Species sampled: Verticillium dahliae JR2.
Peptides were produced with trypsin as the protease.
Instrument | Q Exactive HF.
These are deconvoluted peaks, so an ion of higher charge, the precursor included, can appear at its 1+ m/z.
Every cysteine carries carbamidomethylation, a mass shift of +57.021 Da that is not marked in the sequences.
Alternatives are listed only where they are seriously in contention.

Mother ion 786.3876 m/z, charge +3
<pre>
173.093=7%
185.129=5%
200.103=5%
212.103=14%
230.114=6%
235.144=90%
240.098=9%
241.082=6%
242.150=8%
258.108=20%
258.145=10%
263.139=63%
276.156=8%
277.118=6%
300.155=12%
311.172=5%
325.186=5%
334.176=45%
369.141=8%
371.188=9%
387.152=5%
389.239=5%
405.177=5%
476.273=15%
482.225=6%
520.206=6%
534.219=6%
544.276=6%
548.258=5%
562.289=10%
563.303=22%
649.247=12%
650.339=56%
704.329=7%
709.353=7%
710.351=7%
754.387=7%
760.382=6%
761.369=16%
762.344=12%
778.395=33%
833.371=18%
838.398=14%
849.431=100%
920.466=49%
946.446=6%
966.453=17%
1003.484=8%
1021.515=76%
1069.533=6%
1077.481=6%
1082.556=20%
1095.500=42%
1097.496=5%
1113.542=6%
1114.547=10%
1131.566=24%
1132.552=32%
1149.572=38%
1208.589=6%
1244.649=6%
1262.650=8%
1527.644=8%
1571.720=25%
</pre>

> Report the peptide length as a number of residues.
Residue count: 21.

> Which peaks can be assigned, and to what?
TA internal at 173.093, AL internal at 185.129, AQ internal at 200.103, QT-18 internal at 212.103, QT internal at 230.114, a(2) at 235.144, EQ-18 internal at 240.098, IQ internal at 242.150, EQ internal at 258.108, y(2)-18 at 258.145, b(2) at 263.139, y(2) at 276.156, FE internal at 277.118, ALD internal at 300.155, b(3) at 334.176, EQE-18 internal at 369.141, EQE internal at 387.152, y(3) at 389.239, FEQ internal at 405.177, y(4) at 476.273, DFEQ internal at 520.206, FEQE internal at 534.219, b(5)-18 at 544.276, b(5) at 562.289, y(5) at 563.303, y(6) at 650.339, b(6) at 709.353, y(14)^2+ at 760.382, y(7)-17 at 761.369, y(7) at 778.395, b(7) at 838.398, y(8) at 849.431, y(9) at 920.466, b(8) at 966.453, y(18)-18^2+ at 1003.484, y(10) at 1021.515, b(9)-18 at 1077.481, b(9) at 1095.500, y(11)-18 at 1131.566, y(11)-17 at 1132.552, y(11) at 1149.572, b(10) at 1208.589, y(12)-18 at 1244.649, y(12) at 1262.650

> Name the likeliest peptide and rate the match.
YVALDFEQEIQTAAQSSSLEK
Probability: 0.99
Other possibilities: none